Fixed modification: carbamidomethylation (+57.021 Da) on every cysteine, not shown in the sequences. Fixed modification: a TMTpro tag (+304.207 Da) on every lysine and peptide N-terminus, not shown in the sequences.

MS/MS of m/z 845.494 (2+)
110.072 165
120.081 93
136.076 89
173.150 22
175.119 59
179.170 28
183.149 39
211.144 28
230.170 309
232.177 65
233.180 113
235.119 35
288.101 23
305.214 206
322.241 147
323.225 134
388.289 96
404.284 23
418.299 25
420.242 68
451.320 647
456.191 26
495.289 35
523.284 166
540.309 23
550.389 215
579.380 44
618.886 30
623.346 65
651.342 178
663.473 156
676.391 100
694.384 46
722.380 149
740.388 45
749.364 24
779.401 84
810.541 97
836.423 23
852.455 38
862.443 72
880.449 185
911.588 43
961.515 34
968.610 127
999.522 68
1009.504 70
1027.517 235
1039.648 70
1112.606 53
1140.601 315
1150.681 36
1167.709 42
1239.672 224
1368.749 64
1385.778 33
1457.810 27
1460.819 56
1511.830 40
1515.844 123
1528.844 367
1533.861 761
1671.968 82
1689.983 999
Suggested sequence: W(+31.99)QAGTFLVK (prob. 0.90)
Formula: C67[13C]14H126N14[15N]4O20; Intensity explained: 58%
Ion assignments:
120.08 imm. F
305.21 tag ion
451.32 y1
495.29 a1
523.28 b1
550.39 y2
623.35 a2
651.34 b2
663.47 y3
694.38 a3
722.38 b3
779.40 b4
810.54 y4
852.46 a5
862.44 b5-H2O
880.45 b5
911.59 y5
968.61 y6
999.52 a6
1009.50 b6-H2O
1027.52 b6
1039.65 y7
1112.61 a7
1140.60 b7
1150.68 y8-NH3
1167.71 y8
1239.67 b8
1689.98 precursor

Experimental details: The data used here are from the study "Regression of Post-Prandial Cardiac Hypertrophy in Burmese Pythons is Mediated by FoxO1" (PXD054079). Source organism: Python bivittatus. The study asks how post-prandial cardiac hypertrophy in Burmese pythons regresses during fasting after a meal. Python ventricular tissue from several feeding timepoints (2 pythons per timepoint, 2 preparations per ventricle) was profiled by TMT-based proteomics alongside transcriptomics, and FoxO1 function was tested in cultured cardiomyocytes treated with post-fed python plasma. Sample conditions: material: heart ventricle tissue; mixed: pooled feeding timepoints (TMT multiplex). Peptides were produced with trypsin as the protease. These spectra were measured on Q Exactive HF-X. Where isotope peaks gave a fragment's charge, it was converted to its singly charged m/z.